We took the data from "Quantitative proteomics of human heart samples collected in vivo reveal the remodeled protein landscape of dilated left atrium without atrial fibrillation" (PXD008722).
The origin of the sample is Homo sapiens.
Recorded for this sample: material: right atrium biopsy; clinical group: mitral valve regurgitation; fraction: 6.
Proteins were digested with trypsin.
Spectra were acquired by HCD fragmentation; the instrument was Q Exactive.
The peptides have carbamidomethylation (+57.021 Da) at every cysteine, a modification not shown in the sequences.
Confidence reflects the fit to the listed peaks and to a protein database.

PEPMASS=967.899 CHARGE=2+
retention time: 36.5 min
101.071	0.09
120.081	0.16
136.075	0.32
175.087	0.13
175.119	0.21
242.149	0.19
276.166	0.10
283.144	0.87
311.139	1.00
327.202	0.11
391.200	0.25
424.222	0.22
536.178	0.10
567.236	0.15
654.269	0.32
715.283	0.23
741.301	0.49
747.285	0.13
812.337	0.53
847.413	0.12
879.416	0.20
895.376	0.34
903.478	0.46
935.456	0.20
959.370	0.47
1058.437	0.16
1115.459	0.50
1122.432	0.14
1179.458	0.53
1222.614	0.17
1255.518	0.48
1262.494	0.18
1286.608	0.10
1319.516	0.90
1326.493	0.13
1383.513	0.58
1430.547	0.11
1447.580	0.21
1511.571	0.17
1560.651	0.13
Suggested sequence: YFLQGM(ox)GYM(ox)ASSCMTR
Posterior probability: 99%
Alternative assignments: n/a
Modifications: oxidation on M6 and oxidation on M9
Molecular formula: C81H123N21O26S4
Theoretical neutral mass: 1933.7831 Da
Matched intensity: 78%
Backbone bonds with an ion: 13 of 15
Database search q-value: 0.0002
Species: Homo sapiens
Neutral mass: 1933.783 Da
Stretches of unproven order: Y1-F2, C13-M14
Ions assigned:
101.071	0.09 [imm(Q)]
120.081	0.16 [imm(F)]
136.075	0.32 [imm(Y)]
175.087	0.13 [none]
175.119	0.21 [y1]
242.149	0.19 [int LQ]
276.166	0.10 [y2]
283.144	0.87 [a2]
311.139	1.00 [b2]
327.202	0.11 [none]
391.200	0.25 [none]
424.222	0.22 [b3]
536.178	0.10 [none]
567.236	0.15 [y4]
654.269	0.32 [y5]
715.283	0.23 [none]
741.301	0.49 [y6]
747.285	0.13 [y13-H2O 2+]
812.337	0.53 [y7]
847.413	0.12 [none]
879.416	0.20 [none]
895.376	0.34 [y8-CH4SO]
903.478	0.46 [none]
935.456	0.20 [none]
959.370	0.47 [y8]
1058.437	0.16 [y9-CH4SO]
1115.459	0.50 [y10-CH4SO]
1122.432	0.14 [y9]
1179.458	0.53 [y10]
1222.614	0.17 [none]
1255.518	0.48 [none]
1262.494	0.18 [y11-CH4SO]
1286.608	0.10 [none]
1319.516	0.90 [y12-CH4SO]
1326.493	0.13 [y11]
1383.513	0.58 [y12]
1430.547	0.11 [none]
1447.580	0.21 [y13-CH4SO]
1511.571	0.17 [y13]
1560.651	0.13 [y14-CH4SO]